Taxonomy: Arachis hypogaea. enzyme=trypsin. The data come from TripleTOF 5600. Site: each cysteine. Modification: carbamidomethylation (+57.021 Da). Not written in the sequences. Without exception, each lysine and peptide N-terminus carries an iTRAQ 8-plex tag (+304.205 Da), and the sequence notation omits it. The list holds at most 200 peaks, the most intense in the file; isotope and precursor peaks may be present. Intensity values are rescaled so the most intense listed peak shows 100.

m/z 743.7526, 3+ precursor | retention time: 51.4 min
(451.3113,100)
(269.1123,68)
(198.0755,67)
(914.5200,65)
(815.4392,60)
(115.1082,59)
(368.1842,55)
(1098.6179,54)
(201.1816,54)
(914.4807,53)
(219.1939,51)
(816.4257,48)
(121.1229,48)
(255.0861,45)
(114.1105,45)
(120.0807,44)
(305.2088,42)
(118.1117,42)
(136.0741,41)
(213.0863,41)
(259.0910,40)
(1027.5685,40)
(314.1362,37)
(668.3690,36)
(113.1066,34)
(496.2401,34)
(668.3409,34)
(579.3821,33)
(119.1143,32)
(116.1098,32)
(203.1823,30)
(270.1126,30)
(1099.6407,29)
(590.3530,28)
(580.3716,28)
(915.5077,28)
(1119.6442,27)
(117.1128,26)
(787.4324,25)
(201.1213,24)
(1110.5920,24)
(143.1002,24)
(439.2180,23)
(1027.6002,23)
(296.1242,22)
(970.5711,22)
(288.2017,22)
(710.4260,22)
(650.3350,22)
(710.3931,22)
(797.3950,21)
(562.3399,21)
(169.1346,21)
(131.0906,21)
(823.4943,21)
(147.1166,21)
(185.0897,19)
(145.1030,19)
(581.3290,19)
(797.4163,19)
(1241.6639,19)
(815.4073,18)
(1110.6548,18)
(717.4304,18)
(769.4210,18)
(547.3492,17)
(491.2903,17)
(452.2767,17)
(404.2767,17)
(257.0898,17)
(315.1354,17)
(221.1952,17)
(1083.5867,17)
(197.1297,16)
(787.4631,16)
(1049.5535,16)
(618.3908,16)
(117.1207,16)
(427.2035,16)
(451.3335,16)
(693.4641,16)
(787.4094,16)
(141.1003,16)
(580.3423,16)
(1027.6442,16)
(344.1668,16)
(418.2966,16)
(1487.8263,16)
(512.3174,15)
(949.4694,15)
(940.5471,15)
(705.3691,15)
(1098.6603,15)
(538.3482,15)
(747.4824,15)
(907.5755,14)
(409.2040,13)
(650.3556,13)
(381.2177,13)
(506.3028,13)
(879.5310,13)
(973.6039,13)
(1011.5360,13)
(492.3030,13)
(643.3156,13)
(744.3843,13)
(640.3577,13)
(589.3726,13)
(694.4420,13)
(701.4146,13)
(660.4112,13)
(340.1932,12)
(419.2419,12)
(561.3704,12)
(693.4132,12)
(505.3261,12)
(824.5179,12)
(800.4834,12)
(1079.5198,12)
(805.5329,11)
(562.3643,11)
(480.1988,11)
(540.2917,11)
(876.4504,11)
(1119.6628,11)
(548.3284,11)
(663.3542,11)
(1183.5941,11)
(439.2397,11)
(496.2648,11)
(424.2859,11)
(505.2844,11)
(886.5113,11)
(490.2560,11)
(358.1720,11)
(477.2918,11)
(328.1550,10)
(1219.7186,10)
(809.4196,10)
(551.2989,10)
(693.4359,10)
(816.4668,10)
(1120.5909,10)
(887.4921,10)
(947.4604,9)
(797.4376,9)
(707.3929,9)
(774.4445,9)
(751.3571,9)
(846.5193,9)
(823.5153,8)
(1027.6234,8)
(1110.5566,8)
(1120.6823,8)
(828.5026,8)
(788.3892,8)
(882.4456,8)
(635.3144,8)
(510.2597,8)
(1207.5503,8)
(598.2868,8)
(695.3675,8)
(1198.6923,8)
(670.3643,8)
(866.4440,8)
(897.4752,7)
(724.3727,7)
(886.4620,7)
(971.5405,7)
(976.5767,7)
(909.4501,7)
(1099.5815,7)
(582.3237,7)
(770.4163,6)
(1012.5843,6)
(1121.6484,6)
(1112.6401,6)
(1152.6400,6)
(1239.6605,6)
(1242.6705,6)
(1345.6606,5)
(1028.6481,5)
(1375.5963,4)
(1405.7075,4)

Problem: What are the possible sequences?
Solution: FESFVPVPDTLLEK
Chance of being right: 0.99

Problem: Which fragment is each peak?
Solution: 451.3113 = y1; 580.3716 = y2; 693.4359 = y3; 907.5755 = y5; 1119.6442 = y7; 452.2767 = b1; 581.3290 = b2; 668.3690 = b3; 815.4392 = b4; 914.4807 = b5; 1011.5360 = b6; 1110.5920 = b7; 562.3399 = y2-H2O; 816.4668 = y12-NH3++; 650.3350 = b3-H2O; 797.4163 = b4-H2O; 1405.7075 = b10-H2O; 424.2859 = a1; 640.3577 = a3; 305.2088 = tag ion; 113.1066 = reporter ion; 114.1105 = reporter ion; 115.1082 = reporter ion; 116.1098 = reporter ion; 117.1128 = reporter ion; 117.1207 = reporter ion; 118.1117 = reporter ion; 119.1143 = reporter ion; 121.1229 = reporter ion

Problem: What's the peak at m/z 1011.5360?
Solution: The signal at m/z 1011.5360 is annotated b6: the first 6 residues (FESFVP), charge 1+.